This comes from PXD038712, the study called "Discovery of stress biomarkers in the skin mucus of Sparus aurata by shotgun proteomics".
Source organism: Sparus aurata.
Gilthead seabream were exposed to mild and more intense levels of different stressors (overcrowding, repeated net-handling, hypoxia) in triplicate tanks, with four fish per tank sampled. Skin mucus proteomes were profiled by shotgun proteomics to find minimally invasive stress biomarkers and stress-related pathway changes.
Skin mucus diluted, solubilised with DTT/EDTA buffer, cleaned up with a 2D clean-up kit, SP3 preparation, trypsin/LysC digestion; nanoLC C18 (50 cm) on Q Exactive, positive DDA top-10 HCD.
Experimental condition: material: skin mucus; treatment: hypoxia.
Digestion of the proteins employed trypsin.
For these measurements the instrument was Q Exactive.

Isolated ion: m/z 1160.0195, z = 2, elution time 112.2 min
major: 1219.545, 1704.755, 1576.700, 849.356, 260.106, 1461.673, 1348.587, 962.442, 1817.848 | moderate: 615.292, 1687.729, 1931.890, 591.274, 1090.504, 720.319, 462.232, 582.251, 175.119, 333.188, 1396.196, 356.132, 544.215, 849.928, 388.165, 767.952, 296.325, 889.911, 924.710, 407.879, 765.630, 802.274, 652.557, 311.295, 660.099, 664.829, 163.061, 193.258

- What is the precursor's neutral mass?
  2318.024 Da, from (m/z − 1.00728) × 2.

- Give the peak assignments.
  175.119 (y1), 333.188 (y3), 462.232 (y4), 591.274 (y5), 720.319 (y6), 849.356 (y7), 962.442 (y8), 1090.504 (y9), 1219.545 (y10), 1348.587 (y11), 1461.673 (y12), 1576.700 (y13), 1704.755 (y14), 1817.848 (y15), 1931.890 (y16), 260.106 (b2), 388.165 (b3), 615.292 (b5), 1687.729 (y14-NH3)

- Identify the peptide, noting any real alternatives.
  MQQNIQDLEEQLEEEESAR [99%]

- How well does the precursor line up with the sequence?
  A theoretical m/z of 1160.0239 puts the error at -3.8 ppm.

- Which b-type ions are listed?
  b2, b3 and b5.